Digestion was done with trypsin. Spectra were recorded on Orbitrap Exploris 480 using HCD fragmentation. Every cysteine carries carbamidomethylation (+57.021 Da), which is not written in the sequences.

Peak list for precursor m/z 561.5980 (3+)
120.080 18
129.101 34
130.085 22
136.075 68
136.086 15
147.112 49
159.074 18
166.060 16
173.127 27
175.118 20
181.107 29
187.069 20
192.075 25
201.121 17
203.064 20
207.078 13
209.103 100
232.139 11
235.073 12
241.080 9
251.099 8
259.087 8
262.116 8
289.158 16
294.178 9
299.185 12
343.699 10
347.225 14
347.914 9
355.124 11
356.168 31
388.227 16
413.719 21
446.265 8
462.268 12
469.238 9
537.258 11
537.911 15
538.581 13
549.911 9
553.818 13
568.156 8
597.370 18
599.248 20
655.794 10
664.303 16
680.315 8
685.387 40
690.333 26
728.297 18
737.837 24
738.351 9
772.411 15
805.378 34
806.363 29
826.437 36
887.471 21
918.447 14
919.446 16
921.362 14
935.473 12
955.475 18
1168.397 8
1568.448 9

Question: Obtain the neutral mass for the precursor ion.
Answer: M = (m/z − 1.00728) × 3 = 1681.772 Da.

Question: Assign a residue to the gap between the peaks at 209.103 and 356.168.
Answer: The spacing comes out at 147.065. That corresponds to phenylalanine (F), residue mass 147.068.

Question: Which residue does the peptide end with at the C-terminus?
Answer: It is lysine (K).

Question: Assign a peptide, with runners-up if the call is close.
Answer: AHFGGEEEGGDHLSIK
Match confidence: high, 99%
Could also be: none in contention

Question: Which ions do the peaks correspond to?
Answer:
209.103 b2
147.112 y1
826.437 y8
129.101 y1-H2O
356.168 b3
806.363 y15(2+)
181.107 a2
173.127 internal-LS-CO
737.837 y14(2+)
130.085 y1-NH3
413.719 y8(2+)
599.248 b6
187.069 internal-GE
955.475 y9
120.080 imm F
728.297 b7
159.074 internal-GE-CO
597.370 y5
201.121 internal-LS
664.303 y13(2+)
537.911 y15(3+)
347.225 y3
299.185 y5(2+)
655.794 y13-NH3(2+)
469.238 y9-H2O(2+)
262.116 internal-FGG